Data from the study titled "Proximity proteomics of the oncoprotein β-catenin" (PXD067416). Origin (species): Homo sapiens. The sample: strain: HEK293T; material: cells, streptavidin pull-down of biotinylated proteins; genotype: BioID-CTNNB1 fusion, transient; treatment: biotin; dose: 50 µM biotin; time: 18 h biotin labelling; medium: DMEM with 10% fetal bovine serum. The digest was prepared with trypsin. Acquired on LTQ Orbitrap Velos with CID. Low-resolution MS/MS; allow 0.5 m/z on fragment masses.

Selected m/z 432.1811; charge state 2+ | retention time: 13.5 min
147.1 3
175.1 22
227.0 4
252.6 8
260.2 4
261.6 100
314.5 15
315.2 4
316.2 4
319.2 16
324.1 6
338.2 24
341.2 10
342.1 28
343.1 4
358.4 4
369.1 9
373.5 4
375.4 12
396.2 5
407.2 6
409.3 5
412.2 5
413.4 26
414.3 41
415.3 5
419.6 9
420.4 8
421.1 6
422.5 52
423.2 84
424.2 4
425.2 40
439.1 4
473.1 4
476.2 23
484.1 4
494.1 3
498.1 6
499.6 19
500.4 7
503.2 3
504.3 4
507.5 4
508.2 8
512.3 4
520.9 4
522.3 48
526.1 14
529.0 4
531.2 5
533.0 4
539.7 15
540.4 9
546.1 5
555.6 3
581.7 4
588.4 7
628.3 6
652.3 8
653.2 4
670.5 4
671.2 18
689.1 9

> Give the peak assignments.
* 175.1 = y1
* 338.2 = y2
* 425.2 = y3
* 522.3 = y4
* 261.6 = y4^2
* 319.2 = y5^2
* 227.0 = b2
* 342.1 = b3
* 439.1 = b4
* 526.1 = b5
* 689.1 = b6
* 407.2 = y3-H2O
* 504.3 = y4-H2O
* 324.1 = b3-H2O
* 421.1 = b4-H2O
* 508.2 = b5-H2O
* 671.2 = b6-H2O
* 423.2 = parent-H2O^2

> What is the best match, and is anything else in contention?
[-17.0265]-QDDPSYR (highly likely, 95%)

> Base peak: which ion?
Peak at m/z 261.6, assigned y4^2: the last 4 residues (PSYR), charge 2+.

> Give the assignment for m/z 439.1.
What appears at m/z 439.1 is b4, namely the first 4 residues (QDDP), charge 1+.

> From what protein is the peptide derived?
Catenin beta-1 (CTNNB1, P35222), residues 711 to 717.